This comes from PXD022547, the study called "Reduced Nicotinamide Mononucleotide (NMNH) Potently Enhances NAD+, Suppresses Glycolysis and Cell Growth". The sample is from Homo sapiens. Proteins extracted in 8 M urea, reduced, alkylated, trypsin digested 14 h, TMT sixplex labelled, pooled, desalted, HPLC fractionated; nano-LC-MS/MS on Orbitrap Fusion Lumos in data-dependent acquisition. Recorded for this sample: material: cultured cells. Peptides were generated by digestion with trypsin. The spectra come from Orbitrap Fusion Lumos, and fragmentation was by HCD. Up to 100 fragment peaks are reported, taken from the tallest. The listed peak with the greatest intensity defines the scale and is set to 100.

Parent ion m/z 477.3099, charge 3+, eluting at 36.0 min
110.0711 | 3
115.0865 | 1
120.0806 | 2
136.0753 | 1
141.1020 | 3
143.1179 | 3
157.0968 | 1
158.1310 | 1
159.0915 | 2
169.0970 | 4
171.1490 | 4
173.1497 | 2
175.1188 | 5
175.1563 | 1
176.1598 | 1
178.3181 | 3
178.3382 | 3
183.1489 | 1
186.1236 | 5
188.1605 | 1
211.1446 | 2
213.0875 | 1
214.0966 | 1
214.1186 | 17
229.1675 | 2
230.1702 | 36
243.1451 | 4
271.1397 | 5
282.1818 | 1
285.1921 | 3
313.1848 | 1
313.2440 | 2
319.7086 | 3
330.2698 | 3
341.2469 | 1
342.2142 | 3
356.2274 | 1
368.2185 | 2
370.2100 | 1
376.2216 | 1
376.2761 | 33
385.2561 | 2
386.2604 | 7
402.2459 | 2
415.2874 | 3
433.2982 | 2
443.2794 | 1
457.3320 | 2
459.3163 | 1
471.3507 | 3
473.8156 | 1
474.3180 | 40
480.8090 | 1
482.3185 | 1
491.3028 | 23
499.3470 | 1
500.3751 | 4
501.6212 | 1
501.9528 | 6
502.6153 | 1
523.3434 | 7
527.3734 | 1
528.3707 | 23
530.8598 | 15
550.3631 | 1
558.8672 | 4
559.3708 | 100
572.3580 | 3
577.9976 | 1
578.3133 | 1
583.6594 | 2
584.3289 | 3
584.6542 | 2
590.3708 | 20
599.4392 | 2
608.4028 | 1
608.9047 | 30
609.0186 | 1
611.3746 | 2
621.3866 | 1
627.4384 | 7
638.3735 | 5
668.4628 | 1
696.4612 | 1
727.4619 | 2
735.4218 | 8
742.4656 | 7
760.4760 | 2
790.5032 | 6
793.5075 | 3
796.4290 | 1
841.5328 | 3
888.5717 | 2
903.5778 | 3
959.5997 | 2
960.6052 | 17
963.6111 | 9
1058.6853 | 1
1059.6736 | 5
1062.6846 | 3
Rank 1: GGVVGIK(tmt)VDK(tmt)
Confidence in the match: firm
Molecular formula: C59[13C]8H118N14[15N]2O17
Theoretical neutral mass: 1428.9070 Da
Error: +0.6 ppm
Cleavages seen: 7 of 9
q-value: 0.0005
Protein: Fructose-bisphosphate aldolase A (ALDOA, P04075)
Position in protein: 102-111
Organism: Homo sapiens
Measured neutral mass: 1428.908 Da
Order not fixed by the main ion series: G1-V3
Peak identities: internal-GV at 157.0968, a3 at 186.1236, b3 at 214.1186, whole tag at 230.1702, a4 at 285.1921, b4 at 313.1848, a5 at 342.2142, b5 at 370.2100, y1 at 376.2761, internal-K(tmt)V at 457.3320, internal-IK(tmt) at 471.3507, y4^2 at 474.3180, y2 at 491.3028, internal-GIK(tmt) at 528.3707, y5^2 at 530.8598, y6-H2O^2 at 550.3631, y6^2 at 559.3708, y3-H2O at 572.3580, y3 at 590.3708, y7^2 at 608.9047, internal-VGIK(tmt) at 627.4384